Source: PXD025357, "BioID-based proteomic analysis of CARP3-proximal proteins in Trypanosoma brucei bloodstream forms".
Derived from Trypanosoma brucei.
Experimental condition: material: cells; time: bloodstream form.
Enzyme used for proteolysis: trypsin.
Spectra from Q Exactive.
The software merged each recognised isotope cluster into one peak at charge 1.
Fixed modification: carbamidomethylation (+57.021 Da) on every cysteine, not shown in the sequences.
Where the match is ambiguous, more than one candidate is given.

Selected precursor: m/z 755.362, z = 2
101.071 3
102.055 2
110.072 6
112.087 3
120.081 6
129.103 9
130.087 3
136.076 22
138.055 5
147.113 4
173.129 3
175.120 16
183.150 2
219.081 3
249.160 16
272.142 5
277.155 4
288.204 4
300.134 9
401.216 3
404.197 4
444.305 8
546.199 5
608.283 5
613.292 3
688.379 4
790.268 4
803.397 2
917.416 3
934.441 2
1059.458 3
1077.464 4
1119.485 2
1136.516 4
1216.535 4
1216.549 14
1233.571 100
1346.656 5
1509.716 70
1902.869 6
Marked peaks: [(175.120, "y1"), (444.305, "y3"), (688.379, "y5"), (803.397, "y6"), (934.441, "y7"), (1136.516, "y8"), (1233.571, "y9"), (1346.656, "y10"), (277.155, "b2"), (917.416, "y7-NH3"), (1119.485, "y8-NH3"), (1216.535, "y9-NH3"), (608.283, "y9-H2O++"), (249.160, "a2"), (1509.716, "p"), (272.142, "internal PW[Oxidation]-CO"), (300.134, "internal PW[Oxidation]"), (546.199, "internal PW[Oxidation]MD"), (790.268, "internal PW[Oxidation]MDED"), (102.055, "Imm-E"), (112.087, "Imm-R-NH3"), (136.076, "Imm-Y")]
Candidate peptides: {"YLPW[Oxidation]MDEDIRR": 0.60, "YLPWM[Oxidation]DEDIRR": 0.35}
The site of the modification is ambiguous.
Observed mass: 1508.709 Da